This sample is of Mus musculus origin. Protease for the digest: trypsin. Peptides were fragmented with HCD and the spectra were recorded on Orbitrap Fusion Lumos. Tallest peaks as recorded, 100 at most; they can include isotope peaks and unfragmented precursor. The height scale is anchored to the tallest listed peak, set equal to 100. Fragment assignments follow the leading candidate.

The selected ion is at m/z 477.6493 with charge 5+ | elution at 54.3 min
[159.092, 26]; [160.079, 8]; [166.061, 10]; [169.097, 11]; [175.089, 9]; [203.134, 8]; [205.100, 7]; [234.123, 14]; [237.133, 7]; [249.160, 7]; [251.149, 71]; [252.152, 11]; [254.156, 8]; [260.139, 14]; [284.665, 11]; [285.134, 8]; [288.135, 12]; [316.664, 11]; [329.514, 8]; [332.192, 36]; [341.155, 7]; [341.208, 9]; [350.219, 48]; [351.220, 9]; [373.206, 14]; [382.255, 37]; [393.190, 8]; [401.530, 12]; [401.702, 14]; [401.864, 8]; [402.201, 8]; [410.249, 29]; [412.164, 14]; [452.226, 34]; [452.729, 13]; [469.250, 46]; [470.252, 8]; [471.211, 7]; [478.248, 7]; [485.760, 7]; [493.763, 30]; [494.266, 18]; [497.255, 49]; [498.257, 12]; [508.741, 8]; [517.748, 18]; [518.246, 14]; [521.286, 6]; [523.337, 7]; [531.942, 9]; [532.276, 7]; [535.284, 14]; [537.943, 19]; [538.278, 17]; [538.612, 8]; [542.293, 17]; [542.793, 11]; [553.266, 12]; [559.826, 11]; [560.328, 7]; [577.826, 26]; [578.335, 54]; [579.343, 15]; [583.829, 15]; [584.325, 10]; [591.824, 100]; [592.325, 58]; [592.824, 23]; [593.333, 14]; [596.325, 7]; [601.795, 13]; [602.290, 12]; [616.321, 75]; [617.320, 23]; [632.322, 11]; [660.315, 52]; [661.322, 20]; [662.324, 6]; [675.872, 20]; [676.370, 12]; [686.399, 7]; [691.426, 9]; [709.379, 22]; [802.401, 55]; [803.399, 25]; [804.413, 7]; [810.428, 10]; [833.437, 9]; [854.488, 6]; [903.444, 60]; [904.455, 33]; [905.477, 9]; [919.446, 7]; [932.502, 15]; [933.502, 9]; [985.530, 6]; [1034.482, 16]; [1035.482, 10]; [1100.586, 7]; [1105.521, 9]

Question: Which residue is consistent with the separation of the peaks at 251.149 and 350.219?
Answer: The match is valine (V): gap 99.070, residue mass 99.068.

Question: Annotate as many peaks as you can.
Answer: b10++ (591.824), y5+ (616.321), b2+ (251.149), y7+ (903.444), b10++ isotope (592.325), y6+ (802.401), b5+ (660.315), b4+ (497.255), b3+ (350.219), y4+ (469.250), y3+ (332.192), y7++ (452.226), b8++ (493.763), GRPV internal (410.249), imm W (159.092), y6+ isotope (803.399), b10++ 2nd isotope (592.824), y5+ isotope (617.320), b5+ isotope (661.322), b12++ (675.872), y14+++ (537.943), y8++ (517.748), b8++ isotope (494.266), b9++ (542.293), y14+++ isotope (538.278), y8+ (1034.482), y8++ isotope (518.246), y6++ (401.702), TW-CO internal (260.139), y7++ isotope (452.729), y10++ (601.795), y9++ (553.266), b12++ isotope (676.370), b4+ isotope (498.257), y10+++ (401.530), TW internal (288.135), PA internal (169.097), a5+ (632.322), b9++ isotope (542.793), b2+ isotope (252.152), y8+ isotope (1035.482), y9+ (1105.521), b3+ isotope (351.220), y6-NH3++ (393.190), FH internal (285.134), y10+++ 2nd isotope (402.201), y14+++ 2nd isotope (538.612), y8-H2O++ (508.741), y10+++ isotope (401.864), y4+ isotope (470.252), b8+++ (329.514), HV internal (237.133), WFH internal (471.211), b5+ 2nd isotope (662.324)

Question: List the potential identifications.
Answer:
#1 LHVM(ox)YIGRPVPAMTWFHGQK	99%

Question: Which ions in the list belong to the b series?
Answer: b2, b3, b4, b5, b8, b9, b10 and b12.

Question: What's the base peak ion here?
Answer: The ion b10++ gives the peak at m/z 591.824; it corresponds to the first 10 residues (LHVMYIGRPV), charge 2+.

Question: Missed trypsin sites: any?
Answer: None.

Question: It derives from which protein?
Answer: Titin (Ttn, A2ASS6), residues 32437 to 32456.